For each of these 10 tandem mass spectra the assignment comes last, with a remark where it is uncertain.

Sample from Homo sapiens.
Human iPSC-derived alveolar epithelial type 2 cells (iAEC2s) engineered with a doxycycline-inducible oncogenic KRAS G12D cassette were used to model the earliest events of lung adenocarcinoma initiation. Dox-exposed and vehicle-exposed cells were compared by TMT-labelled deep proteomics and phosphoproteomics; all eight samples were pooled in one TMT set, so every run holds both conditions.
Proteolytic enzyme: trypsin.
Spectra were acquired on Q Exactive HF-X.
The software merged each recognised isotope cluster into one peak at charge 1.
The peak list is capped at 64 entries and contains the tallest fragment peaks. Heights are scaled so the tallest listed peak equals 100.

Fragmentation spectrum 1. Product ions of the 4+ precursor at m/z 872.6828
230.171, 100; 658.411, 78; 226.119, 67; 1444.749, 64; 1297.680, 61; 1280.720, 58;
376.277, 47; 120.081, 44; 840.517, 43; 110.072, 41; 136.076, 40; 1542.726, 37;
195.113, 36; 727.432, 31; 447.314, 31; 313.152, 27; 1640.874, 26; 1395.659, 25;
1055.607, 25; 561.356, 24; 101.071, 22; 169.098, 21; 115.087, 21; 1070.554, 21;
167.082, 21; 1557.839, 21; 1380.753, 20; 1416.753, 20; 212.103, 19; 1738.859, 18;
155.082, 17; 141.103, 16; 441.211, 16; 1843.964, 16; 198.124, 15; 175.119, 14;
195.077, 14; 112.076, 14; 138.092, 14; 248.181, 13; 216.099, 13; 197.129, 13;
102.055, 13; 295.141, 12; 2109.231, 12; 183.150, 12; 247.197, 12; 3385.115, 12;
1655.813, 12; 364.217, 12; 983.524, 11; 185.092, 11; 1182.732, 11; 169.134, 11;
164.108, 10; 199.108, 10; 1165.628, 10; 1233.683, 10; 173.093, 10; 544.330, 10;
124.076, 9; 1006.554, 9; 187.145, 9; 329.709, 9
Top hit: (+229.16)-SLSLS(+79.97)M(+15.99)HSLNFITANPAPQSQLS(+79.97)PNAK(+229.16) [toss-up, 60%] or (+229.16)-SLS(+79.97)LSM(+15.99)HSLNFITANPAPQSQLS(+79.97)PNAK(+229.16) [long shot, 30%] or (+229.16)-SLSLSM(+15.99)HS(+79.97)LNFITANPAPQSQLS(+79.97)PNAK(+229.16) [long shot, 10%]
Too few site-determining ions to place the modification firmly.
Labelled peaks for the first candidate: {"376.277": "y1", "447.314": "y2", "561.356": "y3", "658.411": "y4", "329.709": "y4²⁺", "1395.659": "b10", "1542.726": "b11", "1655.813": "b12", "544.330": "y3-NH3", "727.432": "y5-H3PO4", "364.217": "y5-H3PO4²⁺", "840.517": "y6-H3PO4", "1055.607": "y8-H3PO4", "1280.720": "y10-H3PO4", "983.524": "b7-H3PO4", "1070.554": "b8-H3PO4", "1297.680": "b10-H3PO4", "1444.749": "b11-H3PO4", "1557.839": "b12-H3PO4", "1738.859": "b13-H2O", "1843.964": "b15-H3PO4", "141.103": "internal-PA-CO", "155.082": "internal-TA-H2O", "169.098": "internal-PA", "173.093": "internal-TA", "198.124": "internal-PQ-CO", "212.103": "internal-NP", "216.099": "internal-QS", "226.119": "internal-PQ", "295.141": "internal-PQS-H2O", "313.152": "internal-PQS", "441.211": "internal-PQSQ", "101.071": "immonium Q", "110.072": "immonium H", "120.081": "immonium F", "230.171": "cleaved tag"}

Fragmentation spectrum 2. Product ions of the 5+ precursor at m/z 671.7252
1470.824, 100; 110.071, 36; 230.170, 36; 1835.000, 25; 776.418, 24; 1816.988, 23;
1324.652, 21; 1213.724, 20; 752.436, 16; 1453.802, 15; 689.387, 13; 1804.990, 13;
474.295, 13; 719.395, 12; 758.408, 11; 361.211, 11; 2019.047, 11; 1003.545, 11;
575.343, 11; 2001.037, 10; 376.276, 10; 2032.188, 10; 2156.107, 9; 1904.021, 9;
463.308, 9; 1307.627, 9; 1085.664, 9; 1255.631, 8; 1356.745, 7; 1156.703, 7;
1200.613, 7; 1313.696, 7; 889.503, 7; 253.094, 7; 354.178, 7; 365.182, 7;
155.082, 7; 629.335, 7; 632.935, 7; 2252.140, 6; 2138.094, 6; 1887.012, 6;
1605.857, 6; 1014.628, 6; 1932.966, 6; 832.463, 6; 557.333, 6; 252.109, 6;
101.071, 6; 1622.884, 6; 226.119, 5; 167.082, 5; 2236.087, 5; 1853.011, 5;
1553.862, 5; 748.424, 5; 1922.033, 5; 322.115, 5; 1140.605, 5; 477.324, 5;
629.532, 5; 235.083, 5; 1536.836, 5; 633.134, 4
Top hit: (+229.16)-MITNSLNHDS(+79.97)PPST(+79.97)PPRRPDTSTSK(+229.16) [very likely, 90%] or (+229.16)-MITNSLNHDS(+79.97)PPS(+79.97)TPPRRPDTSTSK(+229.16) [long shot, 5%]
Too few site-determining ions to place the modification firmly.
Molecular formula: C129[13C]8H228N38[15N]2O51P2S | Intensity explained: 61%
Labelled peaks for the first candidate: {"376.276": "y1", "463.308": "y2", "752.436": "y5", "1470.824": "y11", "1932.966": "y15", "361.211": "b1", "474.295": "b2", "575.343": "b3", "689.387": "b4", "776.418": "b5", "889.503": "b6", "1003.545": "b7", "1140.605": "b8", "1255.631": "b9", "1356.745": "y10-NH3", "1453.802": "y11-NH3", "1553.862": "y12-H3PO4", "1835.000": "y15-H3PO4", "557.333": "b3-H2O", "758.408": "b5-H2O", "1324.652": "b10-H3PO4", "748.424": "a5", "252.109": "internal-NH", "253.094": "internal-HD", "719.395": "internal-PPRRPD", "110.071": "immonium H", "230.170": "cleaved tag"}

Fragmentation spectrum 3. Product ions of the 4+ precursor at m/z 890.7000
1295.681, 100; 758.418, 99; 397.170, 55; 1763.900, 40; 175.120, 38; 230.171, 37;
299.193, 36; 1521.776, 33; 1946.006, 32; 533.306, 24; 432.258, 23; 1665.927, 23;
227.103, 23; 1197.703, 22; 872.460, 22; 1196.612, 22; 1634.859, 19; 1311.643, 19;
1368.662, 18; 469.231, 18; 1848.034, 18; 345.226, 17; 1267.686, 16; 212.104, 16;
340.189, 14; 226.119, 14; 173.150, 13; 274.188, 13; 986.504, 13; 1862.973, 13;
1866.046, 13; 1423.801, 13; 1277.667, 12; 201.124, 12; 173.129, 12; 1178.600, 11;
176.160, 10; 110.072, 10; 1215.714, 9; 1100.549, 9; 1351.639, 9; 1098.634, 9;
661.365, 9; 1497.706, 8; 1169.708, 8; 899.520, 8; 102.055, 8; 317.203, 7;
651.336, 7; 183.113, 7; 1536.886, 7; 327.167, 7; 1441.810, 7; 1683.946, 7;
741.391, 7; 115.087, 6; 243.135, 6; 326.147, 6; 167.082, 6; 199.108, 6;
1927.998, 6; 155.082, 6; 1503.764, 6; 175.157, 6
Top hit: (+229.16)-S(+79.97)PGSNSK(+229.16)VPEIEVTVEGPNNNNPQTSAVR [very likely, 90%] or (+229.16)-SPGS(+79.97)NSK(+229.16)VPEIEVTVEGPNNNNPQTSAVR [long shot, 5%]
Too few site-determining ions to place the modification firmly.
Molecular formula: C141[13C]8H246N41[15N]2O55P | Intensity explained: 85%
Labelled peaks for the first candidate: {"175.120": "y1", "274.188": "y2", "345.226": "y3", "432.258": "y4", "533.306": "y5", "661.365": "y6", "758.418": "y7", "872.460": "y8", "986.504": "y9", "1100.549": "y10", "1311.643": "y12", "1368.662": "y13", "1497.706": "y14", "397.170": "b1", "1196.612": "b7", "1295.681": "b8", "1521.776": "b10", "1634.859": "b11", "1763.900": "b12", "1862.973": "b13", "741.391": "y7-NH3", "1351.639": "y13-NH3", "1098.634": "b7-H3PO4", "1178.600": "b7-H2O", "1197.703": "b8-H3PO4", "1277.667": "b8-H2O", "1423.801": "b10-H3PO4", "1503.764": "b10-H2O", "1536.886": "b11-H3PO4", "1665.927": "b12-H3PO4", "1866.046": "b14-H3PO4", "1946.006": "b14-H2O", "1267.686": "a8", "155.082": "internal-PG", "173.129": "internal-VT-CO", "183.113": "internal-VT-H2O", "199.108": "internal-PE-CO", "201.124": "internal-VT", "212.104": "internal-PN", "226.119": "internal-PQ", "227.103": "internal-PE", "243.135": "internal-EI", "326.147": "internal-PNN", "327.167": "internal-PQT", "340.189": "internal-PEI", "469.231": "internal-PEIE", "102.055": "immonium E", "230.171": "cleaved tag"}

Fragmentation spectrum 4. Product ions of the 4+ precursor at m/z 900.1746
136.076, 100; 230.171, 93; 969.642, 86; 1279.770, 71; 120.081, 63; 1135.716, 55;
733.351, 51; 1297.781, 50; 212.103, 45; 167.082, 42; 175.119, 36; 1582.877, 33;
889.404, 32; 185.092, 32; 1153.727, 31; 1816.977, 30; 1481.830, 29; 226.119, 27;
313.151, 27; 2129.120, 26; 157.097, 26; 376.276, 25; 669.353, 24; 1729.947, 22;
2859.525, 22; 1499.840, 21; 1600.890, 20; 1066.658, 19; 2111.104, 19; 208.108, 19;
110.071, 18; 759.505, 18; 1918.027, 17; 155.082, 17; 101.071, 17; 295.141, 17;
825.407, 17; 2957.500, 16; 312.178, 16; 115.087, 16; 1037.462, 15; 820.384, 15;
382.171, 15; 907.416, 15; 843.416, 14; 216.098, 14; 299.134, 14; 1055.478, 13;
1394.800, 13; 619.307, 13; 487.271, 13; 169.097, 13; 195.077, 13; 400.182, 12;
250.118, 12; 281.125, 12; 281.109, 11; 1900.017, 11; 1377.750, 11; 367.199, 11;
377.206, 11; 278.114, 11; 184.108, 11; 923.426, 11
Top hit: (+229.16)-M(+15.99)QNNSSPSIS(+79.97)PNTSFTSDGSPS(+79.97)PLGGIK(+229.16)R [long shot, 35%] or (+229.16)-M(+15.99)QNNSSPSIS(+79.97)PNTSFTSDGS(+79.97)PSPLGGIK(+229.16)R [long shot, 35%] or (+229.16)-M(+15.99)QNNSSPS(+79.97)ISPNTSFTSDGSPS(+79.97)PLGGIK(+229.16)R [long shot, 10%] or (+229.16)-M(+15.99)QNNSSPS(+79.97)ISPNTSFTSDGS(+79.97)PSPLGGIK(+229.16)R [long shot, 10%]
Too few site-determining ions to place the modification firmly.
Labelled peaks for the first candidate: {"175.119": "y1", "759.505": "y5", "969.642": "y7", "1377.750": "y11", "377.206": "b1", "619.307": "b3", "733.351": "b4", "820.384": "b5", "907.416": "b6", "1135.716": "y9-H3PO4", "1279.770": "y11-H3PO4", "1394.800": "y12-H3PO4", "1481.830": "y13-H3PO4", "1582.877": "y14-H3PO4", "1729.947": "y15-H3PO4", "1816.977": "y16-H3PO4", "1918.027": "y17-H3PO4", "2129.120": "y19-H3PO4", "669.353": "b4-CH4SO", "843.416": "b6-CH4SO", "889.404": "b6-H2O", "295.141": "internal-PNT-H2O", "313.151": "internal-PNT", "400.182": "internal-PNTS", "101.071": "immonium Q", "120.081": "immonium F", "230.171": "cleaved tag"}

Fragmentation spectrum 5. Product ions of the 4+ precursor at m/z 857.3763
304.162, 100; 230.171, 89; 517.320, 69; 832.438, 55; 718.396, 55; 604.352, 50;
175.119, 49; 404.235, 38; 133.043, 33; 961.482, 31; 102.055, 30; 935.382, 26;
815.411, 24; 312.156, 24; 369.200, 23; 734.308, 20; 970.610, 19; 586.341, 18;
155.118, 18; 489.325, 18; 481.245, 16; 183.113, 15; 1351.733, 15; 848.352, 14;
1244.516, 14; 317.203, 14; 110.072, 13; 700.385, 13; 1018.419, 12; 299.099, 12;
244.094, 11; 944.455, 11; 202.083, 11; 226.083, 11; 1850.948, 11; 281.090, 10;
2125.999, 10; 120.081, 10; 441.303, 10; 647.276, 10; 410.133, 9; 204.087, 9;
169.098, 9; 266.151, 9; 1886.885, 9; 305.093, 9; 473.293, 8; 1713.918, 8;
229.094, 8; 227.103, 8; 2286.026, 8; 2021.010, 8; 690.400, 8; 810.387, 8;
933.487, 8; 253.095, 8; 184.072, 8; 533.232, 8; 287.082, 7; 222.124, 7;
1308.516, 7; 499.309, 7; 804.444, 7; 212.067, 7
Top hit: (+229.16)-SSLSNNEC(+57.02)GSLDK(+229.16)TS(+79.97)PEM(+15.99)SNSNNDER [likely, 75%] or (+229.16)-SSLSNNEC(+57.02)GSLDK(+229.16)T(+79.97)SPEM(+15.99)SNSNNDER [long shot, 15%] or (+229.16)-SSLSNNEC(+57.02)GS(+79.97)LDK(+229.16)TSPEM(+15.99)SNSNNDER [long shot, 10%]
Too few site-determining ions to place the modification firmly.
Labelled peaks for the first candidate: {"175.119": "y1", "304.162": "y2", "533.232": "y4", "647.276": "y5", "734.308": "y6", "848.352": "y7", "935.382": "y8", "1308.516": "y11", "317.203": "b1", "404.235": "b2", "517.320": "b3", "604.352": "b4", "718.396": "b5", "832.438": "b6", "961.482": "b7", "1850.948": "b13", "1018.419": "y9-CH4SO", "1244.516": "y11-CH4SO", "499.309": "b3-H2O", "586.341": "b4-H2O", "700.385": "b5-H2O", "815.411": "b6-NH3", "944.455": "b7-NH3", "2021.010": "b15-H3PO4", "489.325": "a3", "690.400": "a5", "804.444": "a6", "933.487": "a7", "184.072": "internal-SN-H2O", "202.083": "internal-SN", "226.083": "internal-NE-H2O", "227.103": "internal-PE", "229.094": "internal-NN", "244.094": "internal-NE", "287.082": "internal-C(+57.02)GS-H2O", "305.093": "internal-C(+57.02)GS", "473.293": "internal-DK(+229.16)", "102.055": "immonium E", "133.043": "immonium C(cam)", "230.171": "cleaved tag"}

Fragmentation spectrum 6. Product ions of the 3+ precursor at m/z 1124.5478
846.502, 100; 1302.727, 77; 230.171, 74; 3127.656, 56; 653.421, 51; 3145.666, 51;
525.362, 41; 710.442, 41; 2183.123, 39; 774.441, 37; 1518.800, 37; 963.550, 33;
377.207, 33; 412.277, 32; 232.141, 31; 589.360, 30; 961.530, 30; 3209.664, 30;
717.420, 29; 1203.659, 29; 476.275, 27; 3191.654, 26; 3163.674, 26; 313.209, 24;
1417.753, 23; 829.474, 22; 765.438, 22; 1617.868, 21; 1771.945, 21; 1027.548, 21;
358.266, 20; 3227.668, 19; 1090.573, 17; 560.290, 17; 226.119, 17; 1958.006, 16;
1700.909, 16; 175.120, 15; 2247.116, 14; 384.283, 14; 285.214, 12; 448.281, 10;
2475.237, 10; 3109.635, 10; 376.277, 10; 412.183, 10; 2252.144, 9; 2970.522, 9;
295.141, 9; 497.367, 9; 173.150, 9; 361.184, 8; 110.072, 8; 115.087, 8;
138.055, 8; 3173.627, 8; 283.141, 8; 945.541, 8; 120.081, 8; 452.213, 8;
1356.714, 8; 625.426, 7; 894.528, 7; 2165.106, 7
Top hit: (+229.16)-M(+15.99)VIQGPSS(+79.97)PQGEAM(+15.99)VTDVLEDQK(+229.16)EGR [likely, 80%] or (+229.16)-M(+15.99)VIQGPS(+79.97)SPQGEAM(+15.99)VTDVLEDQK(+229.16)EGR [long shot, 20%]
Too few site-determining ions to place the modification firmly.
Labelled peaks for the first candidate: {"175.120": "y1", "232.141": "y2", "361.184": "y3", "846.502": "y5", "961.530": "y6", "1090.573": "y7", "1203.659": "y8", "1302.727": "y9", "1417.753": "y10", "1518.800": "y11", "1617.868": "y12", "2247.116": "y18", "377.207": "b1", "476.275": "b2", "589.360": "b3", "717.420": "b4", "774.441": "b5", "829.474": "y5-NH3", "1700.909": "y13-CH4SO", "1771.945": "y14-CH4SO", "1958.006": "y16-CH4SO", "2183.123": "y18-CH4SO", "412.277": "b2-CH4SO", "525.362": "b3-CH4SO", "653.421": "b4-CH4SO", "710.442": "b5-CH4SO", "894.528": "b7-CH4SO", "1027.548": "b8-H3PO4", "448.281": "a2", "226.119": "internal-PQ", "283.141": "internal-QGP", "412.183": "internal-PQGE", "230.171": "cleaved tag"}

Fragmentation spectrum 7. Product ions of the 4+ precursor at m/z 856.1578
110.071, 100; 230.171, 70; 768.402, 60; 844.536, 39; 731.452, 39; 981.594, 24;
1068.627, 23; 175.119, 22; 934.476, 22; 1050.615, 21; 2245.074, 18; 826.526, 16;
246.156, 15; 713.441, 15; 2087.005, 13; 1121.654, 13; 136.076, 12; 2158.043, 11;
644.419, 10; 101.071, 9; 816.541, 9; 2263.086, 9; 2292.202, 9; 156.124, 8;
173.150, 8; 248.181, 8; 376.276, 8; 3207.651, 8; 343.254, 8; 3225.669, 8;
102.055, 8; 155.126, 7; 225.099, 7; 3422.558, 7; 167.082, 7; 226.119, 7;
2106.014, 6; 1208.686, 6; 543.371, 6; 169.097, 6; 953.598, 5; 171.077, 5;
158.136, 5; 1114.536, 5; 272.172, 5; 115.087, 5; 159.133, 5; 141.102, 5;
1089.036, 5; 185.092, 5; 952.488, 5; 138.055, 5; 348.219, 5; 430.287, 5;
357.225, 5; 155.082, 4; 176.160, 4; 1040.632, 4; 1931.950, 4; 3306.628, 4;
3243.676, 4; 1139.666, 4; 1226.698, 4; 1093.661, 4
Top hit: (+229.16)-ISLTSLHSASSNTSLSGHRGS(+79.97)PS(+79.97)PPQAEAR [long shot, 35%] or (+229.16)-ISLTSLHSASSNTSLS(+79.97)GHRGS(+79.97)PSPPQAEAR [long shot, 5%] or (+229.16)-ISLTSLHSASS(+79.97)NTSLSGHRGS(+79.97)PSPPQAEAR [long shot, 5%] or (+229.16)-ISLTSLHSASSNTSLS(+79.97)GHRGSPS(+79.97)PPQAEAR [long shot, 5%]
Too few site-determining ions to place the modification firmly.
Labelled peaks for the first candidate: {"175.119": "y1", "246.156": "y2", "768.402": "y7", "343.254": "b1", "430.287": "b2", "543.371": "b3", "644.419": "b4", "731.452": "b5", "844.536": "b6", "981.594": "b7", "1068.627": "b8", "1139.666": "b9", "1226.698": "b10", "934.476": "y9-H3PO4", "713.441": "b5-H2O", "826.526": "b6-H2O", "1050.615": "b8-H2O", "1121.654": "b9-H2O", "1208.686": "b10-H2O", "2292.202": "b21-H3PO4", "816.541": "a6", "953.598": "a7", "1040.632": "a8", "225.099": "internal-HS", "226.119": "internal-PQ", "101.071": "immonium Q", "102.055": "immonium E", "110.071": "immonium H", "230.171": "cleaved tag"}

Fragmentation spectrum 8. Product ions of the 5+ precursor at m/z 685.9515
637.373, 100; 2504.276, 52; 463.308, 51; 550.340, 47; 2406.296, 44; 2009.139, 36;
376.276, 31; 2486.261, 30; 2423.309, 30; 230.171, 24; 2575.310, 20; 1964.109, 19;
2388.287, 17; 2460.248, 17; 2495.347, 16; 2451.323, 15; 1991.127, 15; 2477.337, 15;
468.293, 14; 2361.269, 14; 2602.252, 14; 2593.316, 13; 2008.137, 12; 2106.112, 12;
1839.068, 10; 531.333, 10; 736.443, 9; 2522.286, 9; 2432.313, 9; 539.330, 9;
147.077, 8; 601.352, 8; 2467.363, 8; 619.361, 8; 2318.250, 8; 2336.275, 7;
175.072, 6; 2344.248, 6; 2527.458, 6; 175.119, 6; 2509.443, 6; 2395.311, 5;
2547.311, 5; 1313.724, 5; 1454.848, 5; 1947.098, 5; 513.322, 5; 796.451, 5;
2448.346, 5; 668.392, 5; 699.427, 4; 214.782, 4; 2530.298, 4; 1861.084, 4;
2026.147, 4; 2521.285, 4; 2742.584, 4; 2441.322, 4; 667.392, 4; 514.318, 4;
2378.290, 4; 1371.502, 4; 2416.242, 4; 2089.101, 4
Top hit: (+229.16)-ERPVQSLK(+229.16)TSRDTS(+79.97)PS(+79.97)SGSAVSSSK(+229.16) [long shot, 10%] or (+229.16)-ERPVQSLK(+229.16)TSRDTS(+79.97)PSS(+79.97)GSAVSSSK(+229.16) [long shot, 5%] or (+229.16)-ERPVQSLK(+229.16)TSRDTS(+79.97)PSSGS(+79.97)AVSSSK(+229.16) [long shot, 5%] or (+229.16)-ERPVQSLK(+229.16)TS(+79.97)RDTS(+79.97)PSSGSAVSSSK(+229.16) [long shot, 5%]
Too few site-determining ions to place the modification firmly.
Labelled peaks for the first candidate: {"376.276": "y1", "463.308": "y2", "550.340": "y3", "637.373": "y4", "736.443": "y5", "619.361": "b12³⁺", "2026.147": "b14-H3PO4", "2106.112": "b14-H2O", "2521.285": "b19-H3PO4", "2602.252": "b19-NH3", "230.171": "cleaved tag", "2522.286": "b19-H3PO4 13C"}

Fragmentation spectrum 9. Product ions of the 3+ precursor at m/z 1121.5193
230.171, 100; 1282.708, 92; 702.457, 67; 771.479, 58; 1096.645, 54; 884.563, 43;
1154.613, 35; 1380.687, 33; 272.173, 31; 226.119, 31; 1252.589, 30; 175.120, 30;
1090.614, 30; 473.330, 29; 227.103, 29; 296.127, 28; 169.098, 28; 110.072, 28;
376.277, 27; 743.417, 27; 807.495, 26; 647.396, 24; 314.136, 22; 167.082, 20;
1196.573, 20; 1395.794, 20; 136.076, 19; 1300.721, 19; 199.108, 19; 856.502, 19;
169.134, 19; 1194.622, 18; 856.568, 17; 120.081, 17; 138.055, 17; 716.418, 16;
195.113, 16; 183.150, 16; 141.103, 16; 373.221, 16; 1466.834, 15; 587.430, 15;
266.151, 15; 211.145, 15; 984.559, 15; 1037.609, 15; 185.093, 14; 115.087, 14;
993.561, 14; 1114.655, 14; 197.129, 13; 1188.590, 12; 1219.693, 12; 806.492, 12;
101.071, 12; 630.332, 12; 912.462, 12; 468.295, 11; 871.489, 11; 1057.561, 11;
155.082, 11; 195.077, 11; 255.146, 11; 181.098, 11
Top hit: (+229.16)-K(+229.16)DS(+79.97)LPDADLASC(+57.02)GSLSQS(+79.97)SASFFTPR [toss-up, 55%] or (+229.16)-K(+229.16)DS(+79.97)LPDADLASC(+57.02)GSLS(+79.97)QSSASFFTPR [long shot, 35%]
Too few site-determining ions to place the modification firmly.
Labelled peaks for the first candidate: {"175.120": "y1", "272.173": "y2", "373.221": "y3", "912.462": "y8", "587.430": "b1", "702.457": "b2", "1194.622": "b6", "1380.687": "b8", "255.146": "y2-NH3", "1196.573": "y11-H3PO4", "771.479": "b3-H3PO4", "884.563": "b4-H3PO4", "1096.645": "b6-H3PO4", "1282.708": "b8-H3PO4", "1395.794": "b9-H3PO4", "1466.834": "b10-H3PO4", "101.071": "immonium Q", "120.081": "immonium F", "230.171": "cleaved tag"}

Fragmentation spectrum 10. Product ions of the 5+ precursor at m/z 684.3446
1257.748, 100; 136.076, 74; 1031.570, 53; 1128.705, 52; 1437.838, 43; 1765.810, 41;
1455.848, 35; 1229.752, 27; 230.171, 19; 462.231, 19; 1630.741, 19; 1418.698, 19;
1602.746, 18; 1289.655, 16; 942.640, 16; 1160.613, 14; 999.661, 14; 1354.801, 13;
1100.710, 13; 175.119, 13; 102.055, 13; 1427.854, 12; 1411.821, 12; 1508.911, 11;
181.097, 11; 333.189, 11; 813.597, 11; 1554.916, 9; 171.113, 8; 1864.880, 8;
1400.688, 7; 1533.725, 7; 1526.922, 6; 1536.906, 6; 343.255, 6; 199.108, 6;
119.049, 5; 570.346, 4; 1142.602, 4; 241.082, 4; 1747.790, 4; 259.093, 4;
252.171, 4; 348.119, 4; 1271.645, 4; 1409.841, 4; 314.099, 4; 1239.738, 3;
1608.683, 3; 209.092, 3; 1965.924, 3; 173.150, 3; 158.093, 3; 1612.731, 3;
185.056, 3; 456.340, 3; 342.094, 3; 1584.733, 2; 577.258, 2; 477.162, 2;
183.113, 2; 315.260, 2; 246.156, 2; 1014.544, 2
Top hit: (+229.16)-LLK(+229.16)EGEEPTVYS(+79.97)DEEEPK(+229.16)DESAR [near certain, 99%]
Molecular formula: C136[13C]12H237N31[15N]3O55P | Intensity explained: 90%
Labelled peaks: {"175.119": "y1", "246.156": "y2", "333.189": "y3", "462.231": "y4", "577.258": "y5", "1031.570": "y7", "1160.613": "y8", "1289.655": "y9", "1418.698": "y10", "1533.725": "y11", "343.255": "b1", "456.340": "b2", "813.597": "b3", "942.640": "b4", "999.661": "b5", "1128.705": "b6", "1257.748": "b7", "1354.801": "b8", "1455.848": "b9", "1554.916": "b10", "158.093": "y1-NH3", "1014.544": "y7-NH3", "1142.602": "y8-H2O", "1271.645": "y9-H2O", "1400.688": "y10-H2O", "1602.746": "y12-H3PO4", "1765.810": "y13-H3PO4", "1864.880": "y14-H3PO4", "1965.924": "y15-H3PO4", "1239.738": "b7-H2O", "1437.838": "b9-H2O", "1536.906": "b10-H2O", "315.260": "a1", "1100.710": "a6", "1229.752": "a7", "1427.854": "a9", "1526.922": "a10", "171.113": "internal-PT-CO", "181.097": "internal-PT-H2O", "199.108": "internal-PT", "241.082": "internal-EE-H2O", "259.093": "internal-EE", "570.346": "internal-PK(+229.16)D", "102.055": "immonium E", "136.076": "immonium Y", "230.171": "cleaved tag"}